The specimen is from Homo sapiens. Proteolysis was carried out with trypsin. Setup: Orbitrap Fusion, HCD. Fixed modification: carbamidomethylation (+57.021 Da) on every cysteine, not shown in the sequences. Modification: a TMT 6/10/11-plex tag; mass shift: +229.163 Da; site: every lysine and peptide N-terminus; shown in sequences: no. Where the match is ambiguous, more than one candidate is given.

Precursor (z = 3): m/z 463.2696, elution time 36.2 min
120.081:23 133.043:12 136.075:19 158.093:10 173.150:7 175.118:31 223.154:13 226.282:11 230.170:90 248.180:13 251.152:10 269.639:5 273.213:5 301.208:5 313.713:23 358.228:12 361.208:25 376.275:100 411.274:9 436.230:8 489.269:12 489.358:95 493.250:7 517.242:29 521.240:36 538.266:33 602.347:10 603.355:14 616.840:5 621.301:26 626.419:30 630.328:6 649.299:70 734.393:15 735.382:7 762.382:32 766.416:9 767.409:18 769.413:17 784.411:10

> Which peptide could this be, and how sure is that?
MCQLHLK
Estimated probability: 0.99

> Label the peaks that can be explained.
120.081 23 unassigned
133.043 12 immonium C(cam)
136.075 19 unassigned
158.093 10 unassigned
173.150 7 unassigned
175.118 31 unassigned
223.154 13 int LH-CO
226.282 11 unassigned
230.170 90 intact tag
248.180 13 unassigned
251.152 10 int LH
269.639 5 unassigned
273.213 5 unassigned
301.208 5 unassigned
313.713 23 y3++
358.228 12 unassigned
361.208 25 b1+
376.275 100 y1+
411.274 9 unassigned
436.230 8 unassigned
489.269 12 unassigned
489.358 95 y2+
493.250 7 a2+
517.242 29 unassigned
521.240 36 b2+
538.266 33 unassigned
602.347 10 unassigned
603.355 14 unassigned
616.840 5 unassigned
621.301 26 a3+
626.419 30 y3+
630.328 6 unassigned
649.299 70 b3+
734.393 15 a4+
735.382 7 unassigned
762.382 32 b4+
766.416 9 unassigned
767.409 18 unassigned
769.413 17 unassigned
784.411 10 unassigned

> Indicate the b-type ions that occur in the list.
b1, b2, b3 and b4.